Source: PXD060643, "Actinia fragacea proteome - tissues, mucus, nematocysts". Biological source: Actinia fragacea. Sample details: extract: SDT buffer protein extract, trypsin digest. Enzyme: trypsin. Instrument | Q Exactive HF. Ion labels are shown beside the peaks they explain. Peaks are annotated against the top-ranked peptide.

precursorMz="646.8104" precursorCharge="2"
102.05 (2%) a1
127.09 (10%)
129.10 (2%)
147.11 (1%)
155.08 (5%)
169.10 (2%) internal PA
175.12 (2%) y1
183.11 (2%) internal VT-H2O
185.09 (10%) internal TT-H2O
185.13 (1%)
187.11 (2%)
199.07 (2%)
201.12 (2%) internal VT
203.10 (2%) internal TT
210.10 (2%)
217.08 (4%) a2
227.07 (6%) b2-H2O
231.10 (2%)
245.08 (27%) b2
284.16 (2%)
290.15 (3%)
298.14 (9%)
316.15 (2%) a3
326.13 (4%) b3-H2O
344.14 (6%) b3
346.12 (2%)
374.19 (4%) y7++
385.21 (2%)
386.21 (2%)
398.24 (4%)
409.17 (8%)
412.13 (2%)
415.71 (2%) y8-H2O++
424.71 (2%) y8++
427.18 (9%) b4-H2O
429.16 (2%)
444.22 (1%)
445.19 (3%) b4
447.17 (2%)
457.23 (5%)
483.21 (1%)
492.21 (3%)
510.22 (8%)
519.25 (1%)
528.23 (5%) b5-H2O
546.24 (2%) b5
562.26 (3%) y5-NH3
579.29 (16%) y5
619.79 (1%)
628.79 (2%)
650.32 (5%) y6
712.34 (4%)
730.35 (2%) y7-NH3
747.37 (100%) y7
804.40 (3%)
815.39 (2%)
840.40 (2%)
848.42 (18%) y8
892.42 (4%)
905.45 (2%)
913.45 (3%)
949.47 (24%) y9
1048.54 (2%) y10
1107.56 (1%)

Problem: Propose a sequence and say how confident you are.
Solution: EDVTTPAPYSGR
P(correct): 99%